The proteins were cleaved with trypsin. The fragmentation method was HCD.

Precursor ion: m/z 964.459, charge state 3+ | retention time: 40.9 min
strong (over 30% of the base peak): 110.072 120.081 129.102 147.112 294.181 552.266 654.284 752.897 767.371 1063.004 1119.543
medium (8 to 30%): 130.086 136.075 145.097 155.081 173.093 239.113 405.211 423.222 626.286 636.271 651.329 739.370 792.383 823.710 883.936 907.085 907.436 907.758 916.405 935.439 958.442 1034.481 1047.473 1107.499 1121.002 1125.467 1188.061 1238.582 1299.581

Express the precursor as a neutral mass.
A neutral mass of 2890.355 Da follows from (m/z − 1.00728) × 3.

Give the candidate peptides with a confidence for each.
- ATAGDTHLGGEDFDNRLVSHFVEEFK | 99%

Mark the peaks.
147.112 [y1 +K]; 294.181 [y2 +F]; 423.222 [y3 +E]; 552.266 [y4 +E]; 651.329 [y5 +V]; 752.897 [y12++]; 883.936 [y14++ +FD]; 1034.481 [y17++ +GED]; 1063.004 [y18++ +G]; 1119.543 [y19++ +L]; 1188.061 [y20++ +H]; 1238.582 [y21++ +T]; 173.093 [b2 +AT]; 654.284 [b7]; 767.371 [b8 +L]; 1125.467 [b12]; 935.439 [b18++]; 1047.473 [b20++ +SH]; 1121.002 [b21++ +F]; 1299.581 [b24++ +VEE]; 129.102 [y1-H2O]; 130.086 [y1-NH3]; 405.211 [y3-H2O]; 155.081 [b2-H2O]; 636.271 [b7-H2O]; 145.097 [a2]; 626.286 [a7]; 739.370 [a8]; 958.442 [parent-H2O+++]; 239.113 [internal TH]; 110.072 [H immonium]; 120.081 [F immonium]

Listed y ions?
y1, y2, y3, y4, y5, y12, y14, y17, y18, y19, y20 and y21.